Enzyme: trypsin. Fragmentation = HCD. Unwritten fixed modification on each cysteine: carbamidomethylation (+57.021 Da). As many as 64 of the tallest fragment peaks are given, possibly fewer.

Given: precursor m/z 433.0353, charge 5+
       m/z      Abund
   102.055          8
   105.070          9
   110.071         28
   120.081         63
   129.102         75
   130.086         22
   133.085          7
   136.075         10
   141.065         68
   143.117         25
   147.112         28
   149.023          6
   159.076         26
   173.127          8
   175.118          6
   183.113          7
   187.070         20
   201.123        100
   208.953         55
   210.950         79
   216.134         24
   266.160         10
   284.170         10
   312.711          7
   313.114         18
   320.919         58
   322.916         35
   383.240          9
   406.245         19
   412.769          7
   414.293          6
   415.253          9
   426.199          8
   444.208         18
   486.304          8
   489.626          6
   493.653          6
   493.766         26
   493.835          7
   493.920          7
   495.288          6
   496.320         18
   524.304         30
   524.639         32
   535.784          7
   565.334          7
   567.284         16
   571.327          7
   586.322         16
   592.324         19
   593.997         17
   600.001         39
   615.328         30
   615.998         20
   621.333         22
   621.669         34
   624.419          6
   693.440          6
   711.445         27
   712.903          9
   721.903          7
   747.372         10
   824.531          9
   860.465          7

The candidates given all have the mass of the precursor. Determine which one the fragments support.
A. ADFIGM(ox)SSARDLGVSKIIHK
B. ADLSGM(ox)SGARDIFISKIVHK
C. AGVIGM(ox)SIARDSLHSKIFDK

The answer is B, ADLSGM(ox)SGARDIFISKIVHK.

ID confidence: firm
Peak assignments: 129.102 -> y1-H2O, 120.081 -> immonium F, 621.669 -> y17^3 isotope, 524.639 -> y14^3 isotope, 524.304 -> y14^3, 110.071 -> immonium H, 147.112 -> y1, 711.445 -> y6, 159.076 -> a2, 621.333 -> y17^3, 130.086 -> y1-NH3, 187.070 -> b2, 592.324 -> y16^3, 496.320 -> y4, 444.208 -> b5, 266.160 -> y2-H2O, 284.170 -> y2, 383.240 -> y3, 824.531 -> y7, 486.304 -> y8^2, 426.199 -> b5-H2O, 312.711 -> y5^2, 412.769 -> y7^2, 624.419 -> y5, 495.288 -> y13^3, 693.440 -> y6-H2O